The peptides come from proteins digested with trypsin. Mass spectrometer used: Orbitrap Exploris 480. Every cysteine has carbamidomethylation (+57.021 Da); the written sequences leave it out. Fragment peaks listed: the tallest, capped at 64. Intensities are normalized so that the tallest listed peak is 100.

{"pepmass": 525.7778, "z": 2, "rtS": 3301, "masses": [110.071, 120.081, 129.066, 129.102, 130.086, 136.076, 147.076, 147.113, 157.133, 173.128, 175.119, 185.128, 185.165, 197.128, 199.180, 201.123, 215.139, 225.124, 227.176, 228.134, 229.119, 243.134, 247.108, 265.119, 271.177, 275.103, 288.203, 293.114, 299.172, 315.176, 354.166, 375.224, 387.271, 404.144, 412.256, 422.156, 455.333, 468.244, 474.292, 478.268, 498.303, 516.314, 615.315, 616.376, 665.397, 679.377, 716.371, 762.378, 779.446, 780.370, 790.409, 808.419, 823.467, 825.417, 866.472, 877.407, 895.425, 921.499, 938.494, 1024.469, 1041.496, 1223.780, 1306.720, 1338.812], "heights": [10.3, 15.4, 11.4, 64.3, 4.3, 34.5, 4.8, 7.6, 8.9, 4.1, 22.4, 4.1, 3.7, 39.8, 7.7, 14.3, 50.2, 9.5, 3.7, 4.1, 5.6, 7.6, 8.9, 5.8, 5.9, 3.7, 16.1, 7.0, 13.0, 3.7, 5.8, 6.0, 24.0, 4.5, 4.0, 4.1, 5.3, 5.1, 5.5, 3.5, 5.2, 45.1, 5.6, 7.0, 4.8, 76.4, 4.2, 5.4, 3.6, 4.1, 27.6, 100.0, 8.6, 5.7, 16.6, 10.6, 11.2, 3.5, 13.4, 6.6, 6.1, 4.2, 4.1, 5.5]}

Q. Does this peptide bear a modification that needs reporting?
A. No modification to report.

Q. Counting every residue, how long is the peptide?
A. 8 amino acid residues.

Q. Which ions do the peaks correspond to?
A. 175.119 = y1, 288.203 = y2, 387.271 = y3, 516.314 = y4, 679.377 = y5, 808.419 = y6, 921.499 = y7, 243.134 = b2, 271.177 = y2-NH3, 498.303 = y4-H2O, 790.409 = y6-H2O, 225.124 = b2-H2O, 354.166 = b3-H2O, 215.139 = a2, 201.123 = int. EV-CO, 229.119 = int. EV, 265.119 = int. EY-CO, 275.103 = int. EY-H2O, 293.114 = int. EY, 404.144 = int. EYE-H2O, 422.156 = int. EYE, 136.076 = immonium Y

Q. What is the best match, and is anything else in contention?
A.
#1 EIEYEVLR 0.99

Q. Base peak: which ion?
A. The peak at m/z 808.419 is the ion y6, which here means the last 6 residues (EYEVLR), charge 1+.

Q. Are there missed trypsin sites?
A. Count: 0.